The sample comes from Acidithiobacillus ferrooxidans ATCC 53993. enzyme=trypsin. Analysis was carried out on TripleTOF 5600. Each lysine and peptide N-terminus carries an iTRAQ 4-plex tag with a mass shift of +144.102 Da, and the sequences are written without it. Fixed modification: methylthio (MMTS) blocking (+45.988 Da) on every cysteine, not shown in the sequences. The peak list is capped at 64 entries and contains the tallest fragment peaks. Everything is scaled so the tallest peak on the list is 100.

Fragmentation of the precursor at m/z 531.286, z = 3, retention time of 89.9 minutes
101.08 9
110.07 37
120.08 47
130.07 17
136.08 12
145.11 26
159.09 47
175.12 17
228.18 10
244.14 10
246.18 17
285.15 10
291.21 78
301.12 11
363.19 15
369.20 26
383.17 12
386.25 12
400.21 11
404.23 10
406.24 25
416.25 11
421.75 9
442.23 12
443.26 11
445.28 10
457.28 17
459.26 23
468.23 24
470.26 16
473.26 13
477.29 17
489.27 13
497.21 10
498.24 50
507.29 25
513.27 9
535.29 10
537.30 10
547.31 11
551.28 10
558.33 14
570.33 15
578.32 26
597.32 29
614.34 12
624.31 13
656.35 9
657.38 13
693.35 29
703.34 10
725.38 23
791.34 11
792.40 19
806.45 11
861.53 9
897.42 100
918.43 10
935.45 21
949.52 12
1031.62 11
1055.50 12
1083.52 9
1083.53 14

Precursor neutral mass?
Subtract 1.00728 from the m/z and multiply the result by 3: 1590.836 Da.

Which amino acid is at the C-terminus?
It is arginine (R).

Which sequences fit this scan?
WREGFDVVNAVR, 0.99

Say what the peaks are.
120.08 is F immonium; 159.09 is W immonium; 175.12 is y1+; 244.14 is b2++; 442.23 is y4-NH3+; 459.26 is y4+; 468.23 is b6++; 470.26 is b2-NH3+; 558.33 is y5+; 624.31 is b9++; 657.38 is y6+; 918.43 is b6-NH3+; 935.45 is b6+